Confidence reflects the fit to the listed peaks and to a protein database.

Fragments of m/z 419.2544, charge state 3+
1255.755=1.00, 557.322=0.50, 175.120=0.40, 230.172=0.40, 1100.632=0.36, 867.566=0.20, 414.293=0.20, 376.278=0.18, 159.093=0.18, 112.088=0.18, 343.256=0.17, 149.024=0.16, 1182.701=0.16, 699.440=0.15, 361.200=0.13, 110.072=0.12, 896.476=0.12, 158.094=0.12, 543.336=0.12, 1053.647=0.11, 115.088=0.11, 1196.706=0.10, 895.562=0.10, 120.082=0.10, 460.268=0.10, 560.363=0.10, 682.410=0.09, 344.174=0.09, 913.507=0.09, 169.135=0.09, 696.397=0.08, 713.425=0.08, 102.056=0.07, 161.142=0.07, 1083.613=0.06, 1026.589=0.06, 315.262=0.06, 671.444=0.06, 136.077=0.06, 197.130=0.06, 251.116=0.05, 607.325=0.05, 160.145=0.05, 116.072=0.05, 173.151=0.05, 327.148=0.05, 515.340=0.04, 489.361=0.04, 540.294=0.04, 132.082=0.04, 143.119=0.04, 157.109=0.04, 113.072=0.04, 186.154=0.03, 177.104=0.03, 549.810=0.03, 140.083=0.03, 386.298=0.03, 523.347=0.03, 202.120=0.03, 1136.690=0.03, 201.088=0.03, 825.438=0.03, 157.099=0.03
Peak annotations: E immonium at 102.056; R-NH3 immonium at 112.088; y1-H2O at 157.109; y1-NH3 at 158.094; W immonium at 159.093; y1 at 175.120; cleaved tag at 230.172; a1 at 315.262; b1 at 343.256; y2-NH3 at 344.174; y2 at 361.200; a2 at 386.298; b2 at 414.293; y3 at 460.268; a3 at 515.340; y4-NH3 at 540.294; b3 at 543.336; y4 at 557.322; a4 at 671.444; b4-NH3 at 682.410; y5-NH3 at 696.397; b4 at 699.440; y5 at 713.425; y6-NH3 at 825.438; a6 at 867.566; b6 at 895.562; y7-NH3 at 896.476; y7 at 913.507; prec at 1255.755
Proposed peptide: (+229.16)-LAERPVWR, almost certain, 99%
Formula: C55[13C]4H95N16[15N]O13
Calculated mass: 1254.7400 Da
Explained intensity: 65%
Bond coverage: 7 of 7
Protein: 3-isopropylmalate dehydratase large subunit (leuC3, Q0K8G8)
Location: 46-53
Residues the ladder does not order: none

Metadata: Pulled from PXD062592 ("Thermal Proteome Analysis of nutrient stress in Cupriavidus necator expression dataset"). Sample species: Cupriavidus necator H16. Proteins were digested with trypsin. Note that the instrument was Q Exactive. Multiply charged fragments may be listed at their singly charged m/z, since the data were charge-deconvoluted.